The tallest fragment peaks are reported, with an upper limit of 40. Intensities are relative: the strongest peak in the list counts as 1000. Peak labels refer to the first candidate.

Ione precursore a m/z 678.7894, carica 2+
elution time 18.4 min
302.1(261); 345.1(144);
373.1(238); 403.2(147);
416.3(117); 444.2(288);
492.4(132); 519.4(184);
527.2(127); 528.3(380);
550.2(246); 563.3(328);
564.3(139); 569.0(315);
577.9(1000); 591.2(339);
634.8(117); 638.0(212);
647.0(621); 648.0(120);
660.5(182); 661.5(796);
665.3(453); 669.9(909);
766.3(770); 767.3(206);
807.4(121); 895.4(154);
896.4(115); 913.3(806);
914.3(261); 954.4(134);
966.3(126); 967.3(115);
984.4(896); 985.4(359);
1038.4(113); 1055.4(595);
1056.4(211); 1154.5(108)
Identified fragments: b3 = 302.1, a4 = 345.1, b4 = 373.1, y3 = 403.2, a5 = 416.3, b5 = 444.2, y9-H2O++ = 519.4, y9++ = 528.3, y4 = 550.2, y10++ = 577.9, b6 = 591.2, y5 = 665.3, precursor-H2O++ = 669.9, y6 = 766.3, y6 isotope = 767.3, b8 = 807.4, y7-H2O = 895.4, y7 = 913.3, y7 isotope = 914.3, b9 = 954.4, y8-H2O = 966.3, y8 = 984.4, y8 isotope = 985.4, y9-NH3 = 1038.4, y9 = 1055.4, y9 isotope = 1056.4, y10 = 1154.5
Best match: AMVAAM(ox)TDM(ox)NNR
Confidence in the match: high
PTMs: oxidation on M6 and oxidation on M9
Calculated monoisotopic mass: 1355.5632 Da
Mass error: +0.8 ppm
Bond coverage: 8 of 11
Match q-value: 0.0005
Taxon: Mycobacterium tuberculosis
Measured neutral mass: 1355.564 Da

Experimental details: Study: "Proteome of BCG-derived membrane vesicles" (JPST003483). Species sampled: Mycobacterium tuberculosis variant bovis BCG. Vesicle proteins (10 µg) separated by 12% SDS-PAGE, Coomassie stained, 4 gel pieces per lane excised, reduced, alkylated, trypsin in-gel digested; nanoLC-MS/MS on Orbitrap Velos Pro with Advance UHPLC. Conditions of this sample: strain: BCG; material: membrane vesicles; extract: SDS-PAGE in-gel tryptic digest. Digestion enzyme: trypsin. The experiment used LTQ Orbitrap Velos Pro as its mass spectrometer. Fragment masses are of low resolution, good to about 0.5 m/z.